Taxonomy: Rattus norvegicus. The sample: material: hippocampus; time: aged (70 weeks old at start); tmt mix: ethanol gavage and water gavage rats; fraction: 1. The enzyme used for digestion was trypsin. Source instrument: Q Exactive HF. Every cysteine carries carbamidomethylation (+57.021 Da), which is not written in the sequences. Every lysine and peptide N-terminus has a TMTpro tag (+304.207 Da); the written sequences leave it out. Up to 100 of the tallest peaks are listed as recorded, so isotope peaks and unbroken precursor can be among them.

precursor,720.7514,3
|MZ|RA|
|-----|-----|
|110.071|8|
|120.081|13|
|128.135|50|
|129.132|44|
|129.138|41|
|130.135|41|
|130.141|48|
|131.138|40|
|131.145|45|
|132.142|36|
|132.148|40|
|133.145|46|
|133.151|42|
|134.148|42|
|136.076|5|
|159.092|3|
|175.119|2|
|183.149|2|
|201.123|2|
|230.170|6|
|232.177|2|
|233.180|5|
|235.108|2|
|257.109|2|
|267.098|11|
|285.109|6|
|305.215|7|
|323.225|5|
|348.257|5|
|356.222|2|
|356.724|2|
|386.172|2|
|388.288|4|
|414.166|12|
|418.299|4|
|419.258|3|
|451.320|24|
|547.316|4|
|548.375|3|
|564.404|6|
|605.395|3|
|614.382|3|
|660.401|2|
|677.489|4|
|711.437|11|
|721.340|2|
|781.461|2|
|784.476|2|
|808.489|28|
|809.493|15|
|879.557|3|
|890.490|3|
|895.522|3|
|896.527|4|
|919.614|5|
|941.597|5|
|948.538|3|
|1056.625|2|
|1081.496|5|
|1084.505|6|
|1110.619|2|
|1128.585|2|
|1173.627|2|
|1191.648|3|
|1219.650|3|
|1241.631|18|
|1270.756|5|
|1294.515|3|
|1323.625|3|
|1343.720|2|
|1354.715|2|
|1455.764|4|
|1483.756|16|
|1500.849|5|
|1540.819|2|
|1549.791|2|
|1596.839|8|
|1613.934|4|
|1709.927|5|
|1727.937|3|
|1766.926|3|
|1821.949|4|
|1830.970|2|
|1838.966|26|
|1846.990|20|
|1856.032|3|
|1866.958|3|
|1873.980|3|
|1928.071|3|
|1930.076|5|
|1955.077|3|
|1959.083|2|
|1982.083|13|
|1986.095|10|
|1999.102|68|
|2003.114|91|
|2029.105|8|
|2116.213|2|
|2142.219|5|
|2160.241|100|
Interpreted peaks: 128.135 reporter | 129.132 reporter | 129.138 reporter | 130.135 reporter | 130.141 reporter | 131.138 reporter | 131.145 reporter | 132.142 reporter | 132.148 reporter | 133.145 reporter | 133.151 reporter | 134.148 reporter | 305.215 cleaved tag | 419.258 b1 | 451.320 y1 | 547.316 b2 | 564.404 y2 | 660.401 b3 | 677.489 y3 | 890.490 b5 | 919.614 y5 | 1056.625 y6 | 1241.631 b8 | 1270.756 y8 | 1354.715 b9 | 1455.764 a10 | 1483.756 b10 | 1500.849 y10 | 1596.839 b11 | 1613.934 y11 | 1709.927 b12 | 2160.241 prec
Best match: NQITETLDLELIK + a sodium ion in place of a proton (+21.982 Da) (site open)
Confidence: 90%
Close rivals: none found
Protein: T-complex 11 like 1 (Tcp11l1, A0A8I5ZPS2); Residues: 154-166; Neutral mass: 2159.232 Da